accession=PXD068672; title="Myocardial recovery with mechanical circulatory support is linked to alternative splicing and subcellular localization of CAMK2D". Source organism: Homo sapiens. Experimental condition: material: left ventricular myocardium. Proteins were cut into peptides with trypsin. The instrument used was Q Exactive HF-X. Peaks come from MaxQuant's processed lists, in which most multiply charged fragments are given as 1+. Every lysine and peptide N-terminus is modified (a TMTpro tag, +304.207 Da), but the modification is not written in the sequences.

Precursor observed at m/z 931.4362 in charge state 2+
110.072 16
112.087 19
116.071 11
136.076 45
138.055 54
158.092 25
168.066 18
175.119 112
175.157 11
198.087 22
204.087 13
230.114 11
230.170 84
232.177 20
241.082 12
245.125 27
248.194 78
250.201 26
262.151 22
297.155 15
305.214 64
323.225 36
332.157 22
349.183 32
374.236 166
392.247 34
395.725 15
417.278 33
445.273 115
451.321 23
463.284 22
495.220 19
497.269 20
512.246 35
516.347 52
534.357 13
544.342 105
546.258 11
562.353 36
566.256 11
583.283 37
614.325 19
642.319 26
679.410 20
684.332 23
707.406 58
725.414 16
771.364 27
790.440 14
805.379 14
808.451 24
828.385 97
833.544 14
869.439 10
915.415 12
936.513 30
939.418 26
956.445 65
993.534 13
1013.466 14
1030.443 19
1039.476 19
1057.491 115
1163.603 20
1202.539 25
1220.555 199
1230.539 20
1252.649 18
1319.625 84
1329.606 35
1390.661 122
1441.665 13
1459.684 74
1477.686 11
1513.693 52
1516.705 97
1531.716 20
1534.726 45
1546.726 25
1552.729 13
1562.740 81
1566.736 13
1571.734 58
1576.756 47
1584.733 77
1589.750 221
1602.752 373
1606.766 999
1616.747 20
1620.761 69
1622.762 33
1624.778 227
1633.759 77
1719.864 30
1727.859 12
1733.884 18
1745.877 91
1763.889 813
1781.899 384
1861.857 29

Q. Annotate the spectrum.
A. 175.119 y1 +R, 262.151 y2 +S, 349.183 y3 +S, 512.246 y4 +Y, 583.283 y5 +A, 684.332 y6 +T, 771.364 y7 +S, 828.385 y8 +G, 956.445 y9 +Q, 1057.491 y10 +T, 1220.555 y11 +Y, 1319.625 y12 +V, 1390.661 y13 +A, 642.319 b3 +S[Phospho]AV, 805.379 b4 +Y, 1513.693 b11, 158.092 y1-NH3, 245.125 y2-NH3, 332.157 y3-NH3, 495.220 y4-NH3, 566.256 y5-NH3, 939.418 y9-NH3, 1039.476 y10-H2O, 1202.539 y11-H2O, 445.273 b2-H3PO4, 544.342 b3-H3PO4, 707.406 b4-H3PO4, 808.451 b5-H3PO4, 936.513 b6-H3PO4, 993.534 b7-H3PO4, 1252.649 b10-H3PO4, 614.325 a3, 1861.857 precursor, 112.087 immonium R-NH3, 136.076 immonium Y, 305.214 tag ion

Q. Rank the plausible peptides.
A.
1. S[Phospho]AVYTQGSTAYSSR - 0.99